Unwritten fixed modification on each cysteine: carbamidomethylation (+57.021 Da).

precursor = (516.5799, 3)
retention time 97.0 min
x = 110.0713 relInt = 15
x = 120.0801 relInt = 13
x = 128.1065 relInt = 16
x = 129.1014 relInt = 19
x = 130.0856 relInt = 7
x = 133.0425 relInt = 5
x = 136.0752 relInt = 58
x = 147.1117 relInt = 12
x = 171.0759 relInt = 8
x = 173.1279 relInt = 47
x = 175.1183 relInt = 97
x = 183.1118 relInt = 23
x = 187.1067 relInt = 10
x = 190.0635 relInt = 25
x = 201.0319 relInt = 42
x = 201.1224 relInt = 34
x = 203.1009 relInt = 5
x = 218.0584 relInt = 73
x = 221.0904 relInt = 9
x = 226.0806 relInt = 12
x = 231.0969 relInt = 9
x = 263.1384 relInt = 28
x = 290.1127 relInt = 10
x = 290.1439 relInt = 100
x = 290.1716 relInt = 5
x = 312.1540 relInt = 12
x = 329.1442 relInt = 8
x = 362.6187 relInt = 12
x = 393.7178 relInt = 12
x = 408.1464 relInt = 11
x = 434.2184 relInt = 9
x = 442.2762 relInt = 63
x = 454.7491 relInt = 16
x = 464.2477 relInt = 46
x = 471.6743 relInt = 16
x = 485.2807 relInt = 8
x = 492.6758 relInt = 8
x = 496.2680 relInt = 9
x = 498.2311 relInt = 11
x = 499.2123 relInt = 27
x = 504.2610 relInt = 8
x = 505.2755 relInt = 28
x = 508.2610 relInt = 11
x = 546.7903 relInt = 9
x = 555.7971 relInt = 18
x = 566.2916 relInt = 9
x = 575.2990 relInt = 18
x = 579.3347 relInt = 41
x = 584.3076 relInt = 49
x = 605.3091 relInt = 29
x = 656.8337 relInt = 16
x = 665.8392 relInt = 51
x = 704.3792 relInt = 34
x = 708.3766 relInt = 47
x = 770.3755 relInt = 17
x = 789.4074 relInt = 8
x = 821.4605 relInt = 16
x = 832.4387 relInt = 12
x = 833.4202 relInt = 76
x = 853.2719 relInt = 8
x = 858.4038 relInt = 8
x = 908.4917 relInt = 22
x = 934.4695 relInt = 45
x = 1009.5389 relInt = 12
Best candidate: GCYGTTSIEHPAVR
Match confidence: very strong
Could also be: nothing close
Calculated mass: 1546.7198 Da | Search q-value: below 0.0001 | Observed mass: 1546.718 Da | Order not fixed by the main ion series: G1-C2, P11-V13
Peaks accounted for: 110.0713 [H immonium] | 133.0425 [C(cam) immonium] | 136.0752 [Y immonium] | 173.1279 [int(SI-CO)] | 175.1183 [y1] | 183.1118 [int(SI-H2O)] | 190.0635 [a2] | 201.1224 [int(SI)] | 203.1009 [int(TT)] | 218.0584 [b2] | 221.0904 [int(YG)] | 290.1716 [y5 2+] | 442.2762 [y4] | 454.7491 [y8 2+] | 496.2680 [y9-H2O 2+] | 505.2755 [y9 2+] | 546.7903 [y10-H2O 2+] | 555.7971 [y10 2+] | 575.2990 [y11-H2O 2+] | 579.3347 [y5] | 584.3076 [y11 2+] | 656.8337 [y12-H2O 2+] | 665.8392 [y12 2+] | 708.3766 [y6] | 821.4605 [y7] | 908.4917 [y8] | 1009.5389 [y9]

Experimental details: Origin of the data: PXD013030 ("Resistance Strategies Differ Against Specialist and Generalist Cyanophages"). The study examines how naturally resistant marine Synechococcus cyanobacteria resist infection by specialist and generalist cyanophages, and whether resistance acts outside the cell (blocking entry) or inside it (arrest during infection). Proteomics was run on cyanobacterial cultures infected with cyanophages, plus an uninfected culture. Conditions of this sample: organism: Synechococcus; treatment: cyanophage infection. Digestion enzyme: trypsin. Note that the data were acquired on Q Exactive with HCD fragmentation.